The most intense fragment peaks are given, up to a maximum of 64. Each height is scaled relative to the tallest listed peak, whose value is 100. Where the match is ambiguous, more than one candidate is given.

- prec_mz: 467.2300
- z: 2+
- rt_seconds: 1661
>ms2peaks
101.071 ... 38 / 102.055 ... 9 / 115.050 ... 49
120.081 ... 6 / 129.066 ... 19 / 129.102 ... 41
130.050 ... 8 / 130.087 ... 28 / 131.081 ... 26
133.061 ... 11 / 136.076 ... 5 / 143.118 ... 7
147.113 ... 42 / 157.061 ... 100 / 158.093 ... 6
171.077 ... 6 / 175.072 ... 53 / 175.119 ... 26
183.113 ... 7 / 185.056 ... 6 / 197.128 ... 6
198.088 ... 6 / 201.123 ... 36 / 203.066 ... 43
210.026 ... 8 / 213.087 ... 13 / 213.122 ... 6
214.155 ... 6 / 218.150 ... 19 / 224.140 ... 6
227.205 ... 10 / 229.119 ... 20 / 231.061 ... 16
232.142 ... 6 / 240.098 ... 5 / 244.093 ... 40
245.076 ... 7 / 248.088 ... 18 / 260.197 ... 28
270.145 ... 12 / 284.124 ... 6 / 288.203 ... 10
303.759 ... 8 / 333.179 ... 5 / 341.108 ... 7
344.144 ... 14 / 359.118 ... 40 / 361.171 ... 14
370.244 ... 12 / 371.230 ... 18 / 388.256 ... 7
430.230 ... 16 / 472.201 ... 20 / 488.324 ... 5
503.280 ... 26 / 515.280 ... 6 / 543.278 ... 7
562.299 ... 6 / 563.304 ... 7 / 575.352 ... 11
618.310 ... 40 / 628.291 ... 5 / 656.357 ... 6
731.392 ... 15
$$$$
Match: SDLDDQLK (firm)
Modifications: none
Formula: C38H64N10O17
Calculated mass: 932.4451 Da
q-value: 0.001
Residues whose order the peaks leave open: S1-D2
Explained peaks: a2 175.07; b2 203.07; y1 147.11; y1-H2O 129.10; int. DDQ 359.12; y5 618.31; imm(Q) 101.07; y1-NH3 130.09; y2 260.20; y4 503.28; int. LDDQ 472.20; y3-NH3 371.23; y6 731.39; int. DLD 344.14; y3-H2O 370.24; y3 388.26; b2-H2O 185.06

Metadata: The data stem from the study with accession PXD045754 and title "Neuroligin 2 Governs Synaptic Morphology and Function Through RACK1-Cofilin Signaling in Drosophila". The sample was obtained from Drosophila melanogaster. Sample conditions: extract: affinity pull-down. Proteins were proteolysed with trypsin. Note that the data were acquired on Q Exactive with HCD fragmentation.